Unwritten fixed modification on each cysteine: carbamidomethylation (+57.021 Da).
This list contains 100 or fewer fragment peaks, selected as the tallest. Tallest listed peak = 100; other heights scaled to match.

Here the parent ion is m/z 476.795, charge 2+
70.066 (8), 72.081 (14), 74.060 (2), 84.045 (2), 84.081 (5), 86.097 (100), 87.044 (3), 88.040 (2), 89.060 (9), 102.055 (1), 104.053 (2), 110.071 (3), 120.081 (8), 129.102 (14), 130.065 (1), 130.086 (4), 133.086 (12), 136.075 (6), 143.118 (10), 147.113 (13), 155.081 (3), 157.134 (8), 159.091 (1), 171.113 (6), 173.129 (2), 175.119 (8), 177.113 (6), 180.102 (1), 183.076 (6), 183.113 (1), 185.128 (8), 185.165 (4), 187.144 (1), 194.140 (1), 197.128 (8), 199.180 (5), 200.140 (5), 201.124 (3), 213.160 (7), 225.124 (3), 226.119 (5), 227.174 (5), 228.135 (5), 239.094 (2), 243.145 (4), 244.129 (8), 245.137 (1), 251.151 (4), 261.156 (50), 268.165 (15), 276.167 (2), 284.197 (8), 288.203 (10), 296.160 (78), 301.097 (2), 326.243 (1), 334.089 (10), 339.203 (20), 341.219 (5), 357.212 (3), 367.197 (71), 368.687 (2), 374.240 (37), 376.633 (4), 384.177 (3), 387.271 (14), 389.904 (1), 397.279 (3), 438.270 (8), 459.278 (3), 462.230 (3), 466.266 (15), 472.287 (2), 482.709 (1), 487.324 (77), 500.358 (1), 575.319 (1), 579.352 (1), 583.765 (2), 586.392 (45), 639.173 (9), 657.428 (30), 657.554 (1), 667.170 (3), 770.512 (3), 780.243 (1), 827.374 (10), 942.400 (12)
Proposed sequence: [-17.0265]-QALAVIINK, 0.99
PTMs: cyclisation to pyroglutamate on the N-terminus | Molecular formula: C44H77N11O12 | Monoisotopic mass: 951.5753 Da | Matched intensity: 77% | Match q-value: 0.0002 | Stretches of unproven order: Q1-A2
Fragment annotation: {"86.097": "immonium L/I", "296.160": "b3", "487.324": "y4", "367.197": "b4", "261.156": "y2", "586.392": "y5", "374.240": "y3", "657.428": "y6", "339.203": "a4", "268.165": "a3", "466.266": "b5", "72.081": "immonium V", "129.102": "y1-18", "147.113": "y1", "143.118": "internal-AV-28", "244.129": "y2-17", "438.270": "a5", "185.128": "internal-AL", "284.197": "internal-LAV", "157.134": "internal-AL-28", "213.160": "internal-VI", "171.113": "internal-AV", "183.076": "b2", "84.081": "immonium K-17", "228.135": "internal-IN", "341.219": "internal-IIN", "227.174": "internal-II", "199.180": "internal-II-28", "200.140": "internal-IN-28", "130.086": "y1-17", "185.165": "internal-VI-28", "243.145": "y2-18", "155.081": "a2", "357.212": "y3-17", "397.279": "internal-LAVI", "770.512": "y7", "84.045": "a1", "326.243": "internal-VII", "579.352": "b6"}

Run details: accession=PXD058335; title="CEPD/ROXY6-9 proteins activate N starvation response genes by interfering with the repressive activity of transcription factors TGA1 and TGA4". Species sampled: Arabidopsis thaliana. Sample conditions: strain: Col-0; material: root; treatment: biotin 150 µM, 1 h; extract: streptavidin pull-down of biotinylated proteins. Proteolysis was carried out with trypsin. Mass spectrometer used: Q Exactive HF. Fragment m/z values are singly charged equivalents where a charge could be assigned, and as recorded otherwise.